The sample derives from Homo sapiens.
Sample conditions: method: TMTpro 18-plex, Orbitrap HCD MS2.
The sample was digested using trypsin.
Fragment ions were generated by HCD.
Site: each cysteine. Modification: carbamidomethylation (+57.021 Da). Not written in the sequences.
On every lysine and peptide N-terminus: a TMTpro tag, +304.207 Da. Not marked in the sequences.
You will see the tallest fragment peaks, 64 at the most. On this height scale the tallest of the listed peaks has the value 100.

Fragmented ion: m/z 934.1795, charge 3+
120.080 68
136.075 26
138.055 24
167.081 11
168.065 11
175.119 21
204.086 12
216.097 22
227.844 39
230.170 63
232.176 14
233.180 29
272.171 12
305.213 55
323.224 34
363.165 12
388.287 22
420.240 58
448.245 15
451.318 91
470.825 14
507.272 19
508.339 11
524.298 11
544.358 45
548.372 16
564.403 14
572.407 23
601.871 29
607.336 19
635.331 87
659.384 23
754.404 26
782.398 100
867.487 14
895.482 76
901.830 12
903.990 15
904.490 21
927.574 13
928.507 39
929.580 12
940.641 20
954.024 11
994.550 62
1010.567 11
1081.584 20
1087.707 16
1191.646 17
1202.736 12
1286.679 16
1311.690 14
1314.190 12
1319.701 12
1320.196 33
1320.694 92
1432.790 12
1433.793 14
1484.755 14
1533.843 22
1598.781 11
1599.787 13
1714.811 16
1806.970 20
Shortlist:
1) DSQFLVSSVTDDDFGKK (prob. 99%)
Modified residues: only the fixed ones; Monoisotopic mass: 2799.5112 Da; Mass error: +1.9 ppm; Share of listed intensity explained: 60%; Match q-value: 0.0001; Taxon: Homo sapiens; Order not shown by the fragments: S8-V9, G15-K16
Annotation: 120.08: imm(F), 216.10: internal SQ, 305.21: intact tag, 363.17: internal SQF, 420.24: b1, 451.32: y1, 470.83: y3++, 507.27: b2, 544.36: y4++, 601.87: y5++, 607.34: a3, 635.33: b3, 659.38: y6++, 754.40: a4, 782.40: b4, 867.49: a5, 895.48: b5, 903.99: y11++, 904.49: y11++ M+1, 928.51: prec-NH3+++, 940.64: y3, 994.55: b6, 1081.58: b7, 1087.71: y4, 1202.74: y5, 1432.79: y7, 1433.79: y7 M+1, 1533.84: y8, 1598.78: b12, 1599.79: b12 M+1, 1806.97: y11